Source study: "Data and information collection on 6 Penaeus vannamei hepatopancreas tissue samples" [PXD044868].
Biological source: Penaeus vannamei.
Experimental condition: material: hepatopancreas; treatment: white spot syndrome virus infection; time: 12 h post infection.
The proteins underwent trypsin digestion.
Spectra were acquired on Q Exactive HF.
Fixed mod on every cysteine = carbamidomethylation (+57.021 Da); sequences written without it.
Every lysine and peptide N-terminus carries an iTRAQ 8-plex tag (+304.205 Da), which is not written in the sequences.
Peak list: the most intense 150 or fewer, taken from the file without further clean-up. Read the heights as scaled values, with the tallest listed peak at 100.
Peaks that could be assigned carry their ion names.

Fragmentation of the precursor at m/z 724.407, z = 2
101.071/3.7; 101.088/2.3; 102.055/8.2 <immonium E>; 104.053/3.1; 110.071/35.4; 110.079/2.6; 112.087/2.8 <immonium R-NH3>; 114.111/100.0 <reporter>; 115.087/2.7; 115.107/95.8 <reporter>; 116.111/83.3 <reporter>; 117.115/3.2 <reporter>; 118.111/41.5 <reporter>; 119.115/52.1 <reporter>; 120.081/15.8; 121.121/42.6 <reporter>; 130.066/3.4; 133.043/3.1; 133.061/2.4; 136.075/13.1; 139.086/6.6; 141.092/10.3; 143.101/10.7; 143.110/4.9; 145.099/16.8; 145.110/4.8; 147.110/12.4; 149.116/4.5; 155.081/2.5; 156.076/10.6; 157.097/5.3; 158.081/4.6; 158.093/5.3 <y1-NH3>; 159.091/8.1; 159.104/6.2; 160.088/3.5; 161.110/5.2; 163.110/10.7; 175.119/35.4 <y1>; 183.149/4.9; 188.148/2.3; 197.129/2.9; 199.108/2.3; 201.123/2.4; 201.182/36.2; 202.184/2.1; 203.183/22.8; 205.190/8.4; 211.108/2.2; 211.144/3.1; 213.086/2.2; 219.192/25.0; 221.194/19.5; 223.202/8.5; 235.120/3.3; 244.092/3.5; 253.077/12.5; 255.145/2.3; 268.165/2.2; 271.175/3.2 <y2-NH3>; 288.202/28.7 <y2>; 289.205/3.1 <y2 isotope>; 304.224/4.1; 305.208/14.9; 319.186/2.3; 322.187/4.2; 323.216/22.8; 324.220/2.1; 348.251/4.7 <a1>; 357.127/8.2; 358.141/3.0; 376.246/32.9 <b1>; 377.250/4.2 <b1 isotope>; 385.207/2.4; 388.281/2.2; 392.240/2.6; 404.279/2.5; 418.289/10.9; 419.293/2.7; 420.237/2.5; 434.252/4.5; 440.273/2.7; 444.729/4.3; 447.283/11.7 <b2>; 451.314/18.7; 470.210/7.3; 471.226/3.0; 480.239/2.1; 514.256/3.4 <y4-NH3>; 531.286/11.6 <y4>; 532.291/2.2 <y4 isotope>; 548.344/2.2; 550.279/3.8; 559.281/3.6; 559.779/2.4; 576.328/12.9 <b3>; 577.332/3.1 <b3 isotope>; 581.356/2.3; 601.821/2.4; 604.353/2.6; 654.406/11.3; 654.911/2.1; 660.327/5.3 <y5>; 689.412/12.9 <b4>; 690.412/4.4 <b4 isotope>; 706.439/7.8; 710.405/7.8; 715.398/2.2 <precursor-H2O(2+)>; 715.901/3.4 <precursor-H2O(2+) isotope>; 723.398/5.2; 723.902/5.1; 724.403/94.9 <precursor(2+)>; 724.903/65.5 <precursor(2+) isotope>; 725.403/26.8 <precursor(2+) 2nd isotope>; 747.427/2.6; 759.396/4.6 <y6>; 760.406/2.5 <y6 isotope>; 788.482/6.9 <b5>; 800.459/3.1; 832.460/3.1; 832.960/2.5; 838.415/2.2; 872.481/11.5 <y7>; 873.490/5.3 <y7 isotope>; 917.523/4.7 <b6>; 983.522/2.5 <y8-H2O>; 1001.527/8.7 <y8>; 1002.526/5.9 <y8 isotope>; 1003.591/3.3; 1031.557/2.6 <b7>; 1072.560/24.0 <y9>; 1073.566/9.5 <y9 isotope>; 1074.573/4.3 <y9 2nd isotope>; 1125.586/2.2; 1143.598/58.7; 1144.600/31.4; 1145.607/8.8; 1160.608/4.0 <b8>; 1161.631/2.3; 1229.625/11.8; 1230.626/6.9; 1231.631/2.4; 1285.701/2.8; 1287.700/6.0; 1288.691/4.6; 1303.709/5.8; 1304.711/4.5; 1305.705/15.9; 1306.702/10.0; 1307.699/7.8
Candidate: AAELVENELR
Confidence: confident, 99%
Modified residues: only the fixed ones; Calculated monoisotopic mass: 1446.7985 Da; Intensity explained: 54%; Bonds covered: 9 of 9; Protein's organism: Penaeus vannamei; Measured neutral mass: 1446.799 Da; Order taken from the database: none